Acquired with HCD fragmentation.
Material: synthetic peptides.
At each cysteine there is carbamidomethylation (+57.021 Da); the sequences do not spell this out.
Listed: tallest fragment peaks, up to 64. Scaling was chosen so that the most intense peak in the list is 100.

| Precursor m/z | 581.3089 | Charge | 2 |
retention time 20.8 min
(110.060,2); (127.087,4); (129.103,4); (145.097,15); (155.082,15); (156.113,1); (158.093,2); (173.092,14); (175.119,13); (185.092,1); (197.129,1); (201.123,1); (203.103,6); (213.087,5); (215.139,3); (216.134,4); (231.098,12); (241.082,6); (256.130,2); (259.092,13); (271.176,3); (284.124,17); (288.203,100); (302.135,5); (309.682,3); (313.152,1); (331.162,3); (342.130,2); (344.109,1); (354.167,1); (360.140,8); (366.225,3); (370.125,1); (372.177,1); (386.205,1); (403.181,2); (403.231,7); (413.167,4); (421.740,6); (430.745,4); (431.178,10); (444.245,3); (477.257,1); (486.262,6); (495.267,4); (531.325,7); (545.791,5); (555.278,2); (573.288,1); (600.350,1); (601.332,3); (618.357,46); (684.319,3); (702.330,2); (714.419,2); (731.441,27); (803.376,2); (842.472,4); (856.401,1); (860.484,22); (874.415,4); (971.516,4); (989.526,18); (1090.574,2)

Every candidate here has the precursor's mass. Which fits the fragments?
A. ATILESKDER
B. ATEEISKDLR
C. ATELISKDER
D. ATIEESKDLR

B (ATEEISKDLR).

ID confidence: firm, 99%
Peak labels: 288.20 -> y2, 618.36 -> y5, 731.44 -> y6, 860.48 -> y7, 989.53 -> y8, 284.12 -> b3-H2O, 145.10 -> a2, 155.08 -> b2-H2O, 173.09 -> b2, 259.09 -> internal-EE, 175.12 -> y1, 231.10 -> internal-TE, 431.18 -> b4, 360.14 -> internal-TEE, 403.23 -> y3, 531.33 -> y4, 241.08 -> internal-EE-H2O, 203.10 -> internal-TE-CO, 486.26 -> y8-H2O^2+, 421.74 -> y7-H2O^2+, 545.79 -> y9^2+, 302.14 -> b3, 213.09 -> internal-TE-H2O, 216.13 -> internal-SK, 413.17 -> b4-H2O, 842.47 -> y7-H2O, 971.52 -> y8-H2O, 874.42 -> b8, 495.27 -> y8^2+, 430.75 -> y7^2+, 444.25 -> internal-ISKD, 601.33 -> y5-NH3, 271.18 -> y2-NH3, 331.16 -> internal-SKD, 366.23 -> y6^2+, 309.68 -> y5^2+, 403.18 -> a4, 714.42 -> y6-NH3, 342.13 -> internal-TEE-H2O, 158.09 -> y1-NH3, 1090.57 -> y9, 600.35 -> y5-H2O, 372.18 -> internal-EEI, 354.17 -> internal-EEI-H2O, 386.21 -> y3-NH3, 201.12 -> internal-IS, 313.15 -> internal-SKD-H2O, 856.40 -> b8-H2O